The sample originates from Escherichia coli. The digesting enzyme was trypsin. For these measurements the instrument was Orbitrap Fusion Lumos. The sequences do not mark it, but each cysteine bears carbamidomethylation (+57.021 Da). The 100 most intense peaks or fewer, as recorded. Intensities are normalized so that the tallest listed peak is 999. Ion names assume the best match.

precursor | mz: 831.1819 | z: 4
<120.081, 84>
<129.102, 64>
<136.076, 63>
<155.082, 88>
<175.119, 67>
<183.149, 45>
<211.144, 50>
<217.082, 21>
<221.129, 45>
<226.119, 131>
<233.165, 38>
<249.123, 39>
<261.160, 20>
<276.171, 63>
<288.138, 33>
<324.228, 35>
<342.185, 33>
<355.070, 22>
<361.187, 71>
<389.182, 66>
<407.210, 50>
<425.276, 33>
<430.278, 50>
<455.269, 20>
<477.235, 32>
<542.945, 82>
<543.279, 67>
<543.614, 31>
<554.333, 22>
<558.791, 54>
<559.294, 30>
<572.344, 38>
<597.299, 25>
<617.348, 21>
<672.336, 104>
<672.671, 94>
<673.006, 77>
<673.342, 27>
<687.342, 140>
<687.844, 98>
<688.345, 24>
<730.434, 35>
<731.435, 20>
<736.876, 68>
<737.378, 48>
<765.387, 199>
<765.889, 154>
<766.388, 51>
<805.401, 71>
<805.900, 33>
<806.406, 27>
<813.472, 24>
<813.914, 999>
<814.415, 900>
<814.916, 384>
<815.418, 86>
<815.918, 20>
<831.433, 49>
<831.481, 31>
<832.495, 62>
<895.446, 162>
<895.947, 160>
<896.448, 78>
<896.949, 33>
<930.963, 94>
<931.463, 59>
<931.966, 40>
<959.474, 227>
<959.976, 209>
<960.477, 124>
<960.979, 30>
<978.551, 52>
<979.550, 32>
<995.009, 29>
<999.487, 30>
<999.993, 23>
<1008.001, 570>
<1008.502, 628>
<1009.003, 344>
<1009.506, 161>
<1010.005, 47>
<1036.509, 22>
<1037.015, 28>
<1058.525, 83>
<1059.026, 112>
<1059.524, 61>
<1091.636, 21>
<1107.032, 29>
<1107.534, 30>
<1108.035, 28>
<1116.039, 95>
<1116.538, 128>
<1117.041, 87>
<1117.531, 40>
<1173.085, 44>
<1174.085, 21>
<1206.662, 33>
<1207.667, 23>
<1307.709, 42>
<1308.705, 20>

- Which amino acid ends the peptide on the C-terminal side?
  R (arginine).

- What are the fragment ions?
  813.914: y16^2+ | 814.415: y16^2+ 13C | 1008.502: y20^2+ 13C | 1008.001: y20^2+ | 814.916: y16^2+ 13C2 | 1009.003: y20^2+ 13C2 | 959.474: y19^2+ | 959.976: y19^2+ 13C | 765.387: y15^2+ | 895.446: y17^2+ | 1009.506: y20^2+ 13C3 | 895.947: y17^2+ 13C | 765.889: y15^2+ 13C | 687.342: y13^2+ | 226.119: PGA internal | 1116.538: y22^2+ 13C | 960.477: y19^2+ 13C2 | 1059.026: y21^2+ 13C | 672.336: y20^3+ | 687.844: y13^2+ 13C | 1116.039: y22^2+ | 672.671: y20^3+ 13C | 930.963: y18^2+ | 155.082: PG internal | 1117.041: y22^2+ 13C2 | 815.418: y16^2+ 13C3 | 120.081: immonium F | 1058.525: y21^2+ | 542.945: y16^3+ | 896.448: y17^2+ 13C2 | 673.006: y20^3+ 13C2 | 805.401: y16-17^2+ | 736.876: y14^2+ | 175.119: y1 | 543.279: y16^3+ 13C | 389.182: PGAY internal | 276.171: b2 | 136.076: immonium Y | 1059.524: y21^2+ 13C2 | 931.463: y18^2+ 13C | 558.791: y10^2+ | 978.551: b8 | 766.388: y15^2+ 13C2 | 407.210: b3 | 430.278: y4 | 211.144: PI internal | 737.378: y14^2+ 13C | 183.149: PI-28 internal | 221.129: TF-28 internal | 1307.709: b11 | 931.966: y18^2+ 13C2 | 249.123: TF internal | 572.344: PIITF internal | 233.165: FI-28 internal | 730.434: b6 | 324.228: PII internal | 805.900: y16-17^2+ 13C | 896.949: y17^2+ 13C3 | 1206.662: b10 | 425.276: PIIT internal | 342.185: MPI internal | 979.550: b8 13C | 477.235: TFID internal | 543.614: y16^3+ 13C2 | 960.979: y19^2+ 13C3 | 1107.534: y22-18^2+ 13C | 999.487: y20-17^2+ | 559.294: y10^2+ 13C | 995.009: b19-17^2+ | 1107.032: y22-18^2+ | 1108.035: y22-18^2+ 13C2 | 673.342: y20^3+ 13C3 | 806.406: y16-17^2+ 13C2 | 597.299: y17^3+ | 688.345: y13^2+ 13C2 | 813.472: b7-18 | 1207.667: b10 13C | 999.993: y20-17^2+ 13C | 1091.636: b9 | 617.348: b5 | 217.082: DT internal | 731.435: b6 13C | 455.269: MPII internal | 261.160: FI internal | 1308.705: b11 13C

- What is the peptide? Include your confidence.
  FKMPIITFIDTPGAYPGVGAEERGQSEAIAR, 99%

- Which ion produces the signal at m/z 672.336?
  You are looking at y20^3+ at m/z 672.336, which corresponds to the last 20 residues (PGAYPGVGAEERGQSEAIAR), charge 3+.